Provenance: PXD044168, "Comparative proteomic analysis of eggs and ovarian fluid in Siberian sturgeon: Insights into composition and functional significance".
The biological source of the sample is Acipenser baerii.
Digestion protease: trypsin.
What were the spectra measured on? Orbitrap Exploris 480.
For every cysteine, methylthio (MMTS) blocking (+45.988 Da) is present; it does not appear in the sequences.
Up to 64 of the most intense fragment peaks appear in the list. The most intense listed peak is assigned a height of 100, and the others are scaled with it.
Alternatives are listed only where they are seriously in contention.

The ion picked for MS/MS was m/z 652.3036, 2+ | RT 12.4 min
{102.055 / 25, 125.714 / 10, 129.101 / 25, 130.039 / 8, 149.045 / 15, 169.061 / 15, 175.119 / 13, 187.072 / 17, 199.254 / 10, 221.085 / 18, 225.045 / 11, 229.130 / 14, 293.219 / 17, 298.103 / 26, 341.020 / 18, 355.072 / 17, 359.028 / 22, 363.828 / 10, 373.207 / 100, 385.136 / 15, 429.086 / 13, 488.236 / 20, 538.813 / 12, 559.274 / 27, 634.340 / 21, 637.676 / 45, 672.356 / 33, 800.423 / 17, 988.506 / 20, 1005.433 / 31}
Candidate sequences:
1. EGESTQIADPEK [0.99]
Molecular formula: C53H86N14O24
Monoisotopic mass: 1302.5939 Da
Precursor error: -1.0 ppm
Share of listed intensity explained: 53%
Bonds covered: 7 of 11
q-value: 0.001
Observed mass: 1302.593 Da
Order taken from the database: E1-G2, S4-T5, P10-K12
Ion assignments: a1 (102.06); y1-18 (129.10); b2-18 (169.06); b2 (187.07); b3-18 (298.10); y3 (373.21); b4-18 (385.14); y4 (488.24); y5 (559.27); y6 (672.36); y7 (800.42); y9 (988.51)